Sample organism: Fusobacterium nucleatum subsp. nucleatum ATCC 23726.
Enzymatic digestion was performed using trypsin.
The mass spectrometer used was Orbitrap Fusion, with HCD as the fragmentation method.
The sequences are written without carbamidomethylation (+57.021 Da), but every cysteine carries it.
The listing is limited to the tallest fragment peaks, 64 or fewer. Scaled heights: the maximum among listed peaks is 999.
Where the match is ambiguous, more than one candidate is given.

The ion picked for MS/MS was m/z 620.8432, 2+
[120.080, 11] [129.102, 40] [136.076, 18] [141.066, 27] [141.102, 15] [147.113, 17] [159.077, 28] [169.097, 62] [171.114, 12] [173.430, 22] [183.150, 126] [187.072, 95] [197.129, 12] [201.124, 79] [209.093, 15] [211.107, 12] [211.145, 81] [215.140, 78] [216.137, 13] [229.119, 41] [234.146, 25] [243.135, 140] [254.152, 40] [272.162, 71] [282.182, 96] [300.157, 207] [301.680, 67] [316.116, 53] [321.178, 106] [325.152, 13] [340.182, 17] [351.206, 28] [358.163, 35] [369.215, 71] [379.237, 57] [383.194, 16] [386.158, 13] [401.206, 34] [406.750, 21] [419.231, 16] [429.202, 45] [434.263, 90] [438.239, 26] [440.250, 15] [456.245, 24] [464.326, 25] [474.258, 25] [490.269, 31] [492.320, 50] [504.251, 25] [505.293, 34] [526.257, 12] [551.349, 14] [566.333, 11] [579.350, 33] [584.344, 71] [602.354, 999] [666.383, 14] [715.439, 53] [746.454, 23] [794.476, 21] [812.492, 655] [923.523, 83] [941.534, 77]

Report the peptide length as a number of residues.
The peptide is 12 residues long.

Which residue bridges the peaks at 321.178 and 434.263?
The match is leucine or isoleucine (L/I): gap 113.085, residue mass 113.084.

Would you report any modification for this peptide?
None.

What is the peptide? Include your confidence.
{"ADIEPIPALSSK": 0.99}

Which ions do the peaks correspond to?
129.102 -> y1-H2O | 141.102 -> int PA-CO | 147.113 -> y1 | 159.077 -> a2 | 169.097 -> int PA | 183.150 -> int PI-CO | 187.072 -> b2 | 201.124 -> int LS | 211.145 -> int PI | 215.140 -> int IE-CO | 216.137 -> y2-H2O | 229.119 -> int DI | 234.146 -> y2 | 243.135 -> int IE | 272.162 -> a3 | 282.182 -> int IPA | 300.157 -> b3 | 301.680 -> y6++ | 321.178 -> y3 | 358.163 -> int DIE | 369.215 -> int PALS | 379.237 -> int PIPA | 401.206 -> a4 | 406.750 -> y8++ | 429.202 -> b4 | 434.263 -> y4 | 456.245 -> int PALSS | 492.320 -> int PIPAL | 526.257 -> b5 | 579.350 -> int PIPALS | 584.344 -> y6-H2O | 602.354 -> y6 | 715.439 -> y7 | 794.476 -> y8-H2O | 812.492 -> y8 | 923.523 -> y9-H2O | 941.534 -> y9

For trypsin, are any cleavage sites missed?
Zero.

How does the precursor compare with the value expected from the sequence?
Computed m/z 620.8428, giving +0.6 ppm error.